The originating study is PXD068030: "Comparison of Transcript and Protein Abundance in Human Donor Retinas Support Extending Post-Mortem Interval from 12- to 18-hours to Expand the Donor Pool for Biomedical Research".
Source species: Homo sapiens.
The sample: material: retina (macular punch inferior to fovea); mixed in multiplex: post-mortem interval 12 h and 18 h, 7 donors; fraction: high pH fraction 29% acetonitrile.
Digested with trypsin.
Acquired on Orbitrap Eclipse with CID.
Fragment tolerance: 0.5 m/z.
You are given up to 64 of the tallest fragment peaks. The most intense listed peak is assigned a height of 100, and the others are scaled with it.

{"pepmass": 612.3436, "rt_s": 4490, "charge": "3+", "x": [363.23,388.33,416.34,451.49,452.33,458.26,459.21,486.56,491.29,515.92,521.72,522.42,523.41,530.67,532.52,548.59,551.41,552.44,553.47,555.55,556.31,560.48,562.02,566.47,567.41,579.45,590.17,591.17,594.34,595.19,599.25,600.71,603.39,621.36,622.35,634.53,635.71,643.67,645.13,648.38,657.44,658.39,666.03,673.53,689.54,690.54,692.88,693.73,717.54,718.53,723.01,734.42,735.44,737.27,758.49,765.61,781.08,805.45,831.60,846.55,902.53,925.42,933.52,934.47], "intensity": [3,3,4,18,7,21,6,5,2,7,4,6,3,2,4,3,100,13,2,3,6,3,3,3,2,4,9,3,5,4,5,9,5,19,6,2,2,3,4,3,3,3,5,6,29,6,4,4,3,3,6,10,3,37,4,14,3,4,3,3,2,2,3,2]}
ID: [TMTpro]-VEGLQAQALYPWR
Certainty: 90%
Competing matches: nothing close
Mods: a TMTpro tag on the N-terminus; Precursor mass error: +1.5 ppm; Matched intensity: 46%; Cleavages seen: 7 of 12; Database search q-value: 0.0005; From protein: Intersectin-1 (ITSN1, Q15811); Measured neutral mass: 1834.009 Da; Stretches of unproven order: V1-G3, L4-Q5, P11-R13
Ion assignments: 458.26 y3, 459.21 y3 isotope, 551.41 b8(2+), 590.17 b3, 591.17 b3 isotope, 621.36 y4, 622.35 y4 isotope, 689.54 b10(2+), 734.42 y5, 735.44 y5 isotope, 805.45 y6, 831.60 b5, 902.53 b6, 933.52 y7, 934.47 y7 isotope